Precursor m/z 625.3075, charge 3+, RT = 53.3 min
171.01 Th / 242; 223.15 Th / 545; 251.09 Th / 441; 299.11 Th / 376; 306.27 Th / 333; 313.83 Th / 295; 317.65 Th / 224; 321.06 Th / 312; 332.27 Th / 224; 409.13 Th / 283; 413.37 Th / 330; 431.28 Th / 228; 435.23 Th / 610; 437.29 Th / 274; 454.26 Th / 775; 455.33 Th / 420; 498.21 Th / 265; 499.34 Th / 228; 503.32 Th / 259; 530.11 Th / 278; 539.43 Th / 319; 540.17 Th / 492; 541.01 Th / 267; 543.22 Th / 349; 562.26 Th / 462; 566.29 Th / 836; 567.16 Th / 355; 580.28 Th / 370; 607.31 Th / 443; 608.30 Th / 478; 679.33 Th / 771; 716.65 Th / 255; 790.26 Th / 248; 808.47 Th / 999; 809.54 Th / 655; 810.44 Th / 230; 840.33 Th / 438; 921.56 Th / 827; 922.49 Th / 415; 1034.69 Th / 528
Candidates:
  SYEEALM(ox)ILELMPYR 90%
Mods: oxidation on M7
Chemical formula: C84H132N18O26S2
Calculated mass: 1872.9002 Da
Mass error: +0.3 ppm
Explained intensity: 49%
Backbone bonds with an ion: 8 of 14
Observed mass: 1872.901 Da
Labelled peaks:
223.15,a2
251.09,b2
435.23,y3
562.26,b5-H2O
566.29,y4
567.16,y4 isotope
580.28,b5
679.33,y5
808.47,y6
809.54,y6 isotope
840.33,b7
921.56,y7
922.49,y7 isotope
1034.69,y8

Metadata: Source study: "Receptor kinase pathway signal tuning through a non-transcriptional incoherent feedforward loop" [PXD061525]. Source species: Arabidopsis thaliana. Recorded for this sample: treatment: CLE45 peptide; material: roots; dose: 20 nM; time: 3 h treatment; extract: anti-GFP immunoprecipitate, gel lane 15-250 kDa. Digested with trypsin. Instrument of acquisition: Orbitrap Fusion. Fragment tolerance: 0.5 m/z.